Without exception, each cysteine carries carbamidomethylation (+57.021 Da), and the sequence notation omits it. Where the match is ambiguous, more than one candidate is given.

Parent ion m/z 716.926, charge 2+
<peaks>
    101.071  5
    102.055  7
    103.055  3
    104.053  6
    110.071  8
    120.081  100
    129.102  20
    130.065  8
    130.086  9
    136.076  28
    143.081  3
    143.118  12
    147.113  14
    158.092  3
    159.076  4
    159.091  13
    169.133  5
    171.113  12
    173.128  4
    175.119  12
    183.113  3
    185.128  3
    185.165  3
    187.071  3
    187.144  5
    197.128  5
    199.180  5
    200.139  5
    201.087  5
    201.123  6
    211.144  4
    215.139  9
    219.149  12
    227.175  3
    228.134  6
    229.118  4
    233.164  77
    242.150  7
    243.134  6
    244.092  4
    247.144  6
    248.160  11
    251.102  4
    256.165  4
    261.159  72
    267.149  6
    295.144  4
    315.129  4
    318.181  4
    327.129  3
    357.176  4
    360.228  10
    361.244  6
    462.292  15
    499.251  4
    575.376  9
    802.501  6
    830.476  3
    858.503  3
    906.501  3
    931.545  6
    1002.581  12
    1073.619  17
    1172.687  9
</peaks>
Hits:
* LFVAAENLLTLTK	confident, 99%
Elemental formula: C67H113N15O19; Calculated monoisotopic mass: 1431.8337 Da; Share of listed intensity explained: 75%; Backbone bonds with an ion: 10 of 12; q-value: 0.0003; Measured neutral mass: 1431.837 Da
Labelled peaks:
102.06  immonium E
120.08  immonium F
129.10  y1-H2O
130.09  y1-NH3
143.08  internal AA
143.12  internal VA-CO
147.11  y1
171.11  internal VA
187.14  internal LT-CO
197.13  internal LT-H2O
199.18  internal LL-CO
200.14  internal NL-CO
201.09  internal AE
215.14  internal LT
219.15  internal FV-CO
227.18  internal LL
228.13  internal NL
233.16  a2
242.15  internal VAA
244.09  internal EN
247.14  internal FV
248.16  y2
261.16  b2
315.13  internal AEN
318.18  internal FVA
357.18  internal ENL
360.23  b3
361.24  y3
462.29  y4
575.38  y5
802.50  y7
931.55  y8
1002.58  y9
1073.62  y10
1172.69  y11

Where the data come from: The digestion used trypsin. Setup: Q Exactive, HCD.